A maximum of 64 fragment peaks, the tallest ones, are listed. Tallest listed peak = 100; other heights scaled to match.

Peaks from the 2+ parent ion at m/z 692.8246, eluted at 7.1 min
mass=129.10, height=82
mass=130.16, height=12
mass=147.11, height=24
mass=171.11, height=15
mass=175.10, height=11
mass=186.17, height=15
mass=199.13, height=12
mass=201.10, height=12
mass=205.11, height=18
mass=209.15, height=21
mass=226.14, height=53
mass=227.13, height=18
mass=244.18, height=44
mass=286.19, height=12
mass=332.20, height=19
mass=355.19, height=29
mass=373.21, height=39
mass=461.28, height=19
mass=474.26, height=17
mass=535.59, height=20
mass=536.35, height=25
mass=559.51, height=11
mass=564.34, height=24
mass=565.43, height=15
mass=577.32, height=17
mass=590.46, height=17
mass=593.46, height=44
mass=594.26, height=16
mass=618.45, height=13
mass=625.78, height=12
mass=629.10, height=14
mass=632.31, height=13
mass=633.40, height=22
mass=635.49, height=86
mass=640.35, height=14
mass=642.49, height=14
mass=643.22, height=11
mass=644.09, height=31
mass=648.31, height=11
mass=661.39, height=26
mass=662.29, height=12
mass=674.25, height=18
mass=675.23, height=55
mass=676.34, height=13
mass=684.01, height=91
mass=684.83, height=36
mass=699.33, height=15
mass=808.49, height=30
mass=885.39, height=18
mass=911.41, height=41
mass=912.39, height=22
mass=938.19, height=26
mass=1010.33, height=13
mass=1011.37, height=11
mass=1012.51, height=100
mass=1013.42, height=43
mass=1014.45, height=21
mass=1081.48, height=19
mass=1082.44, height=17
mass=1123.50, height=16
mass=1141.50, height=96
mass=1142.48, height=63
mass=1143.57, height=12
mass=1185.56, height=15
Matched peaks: 147.11 y_1 +K, 474.26 y_4 +PET, 577.32 y_5 +C, 674.25 y_6 +P, 1141.50 y_10, 244.18 b_2 +RS, 461.28 b_4 +CN, 808.49 b_7 +LHP, 911.41 b_8 +C, 1123.50 y_10-18, 226.14 b_2-18, 129.10 a_1, 684.01 precursor-18^2+, 912.39 b_8 iso1, 1142.48 y_10 iso1
Assignment: RSCNLHPCPETK 75%; alternatively another sequence or form 25%

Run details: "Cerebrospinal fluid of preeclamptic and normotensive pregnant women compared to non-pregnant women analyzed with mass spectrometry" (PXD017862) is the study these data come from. The biological source of the sample is Homo sapiens. The study asks whether pregnancy-related proteins in cerebrospinal fluid are associated with preeclampsia. CSF collected at spinal anesthesia from preeclamptic women, normotensive pregnant women and non-pregnant women was compared by label-free proteomics. CSF (1 mL) taken before anesthetic administration, centrifuged within one hour, stored at -80 °C; label-free LC-MS/MS on an Orbitrap Fusion Lumos. Sample details: material: cerebrospinal fluid; clinical group: non-pregnant. Enzymatic digestion was performed using trypsin. Fragmentation by HCD; spectra measured on Orbitrap Fusion Lumos. Low-resolution MS/MS; allow 0.5 m/z on fragment masses.